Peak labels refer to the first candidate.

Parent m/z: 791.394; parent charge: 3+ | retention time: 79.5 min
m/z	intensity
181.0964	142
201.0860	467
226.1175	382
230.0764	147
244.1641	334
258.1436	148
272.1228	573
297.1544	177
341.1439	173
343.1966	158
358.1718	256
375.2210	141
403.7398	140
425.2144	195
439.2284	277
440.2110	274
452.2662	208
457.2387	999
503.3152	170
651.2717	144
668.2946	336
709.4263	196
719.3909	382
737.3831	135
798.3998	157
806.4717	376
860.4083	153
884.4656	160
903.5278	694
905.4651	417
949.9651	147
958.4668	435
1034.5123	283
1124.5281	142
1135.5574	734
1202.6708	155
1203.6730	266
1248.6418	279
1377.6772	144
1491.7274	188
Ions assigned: int. PQ (226.1175), b2 (230.0764), y2-H2O (258.1436), int. PQA (297.1544), b3-NH3 (341.1439), int. DKV (343.1966), b3 (358.1718), y3 (375.2210), int. PQAQ (425.2144), b4-H2O (439.2284), b4-NH3 (440.2110), b4 (457.2387), y4 (503.3152), int. PQAQNE (668.2946), y6 (719.3909), y7 (905.4651), y16-NH3 2+ (949.9651), y16 2+ (958.4668), y8 (1034.5123), b10 (1124.5281), y9 (1135.5574), y10 (1248.6418), y11 (1377.6772), y12 (1491.7274)
Best candidate: NDKVPQAQNEITEWSEKVEK
Reliability: very high, 99%
Runners-up: n/a
Elemental formula: C102H162N28O37; Taxon: Mytilus edulis; Residues the ladder does not order: N1-D2, P5-Q8, S15-E16, V18-K20

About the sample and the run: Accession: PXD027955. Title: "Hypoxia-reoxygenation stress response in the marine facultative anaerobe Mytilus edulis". Sample source (organism): Mytilus edulis. The sample: material: digestive gland mitochondria; extract: phosphoprotein enrichment; treatment: hypoxia-reoxygenation (10 min anoxia, 15 min reoxygenation). Cleaved with trypsin. Analysis was carried out on Q Exactive.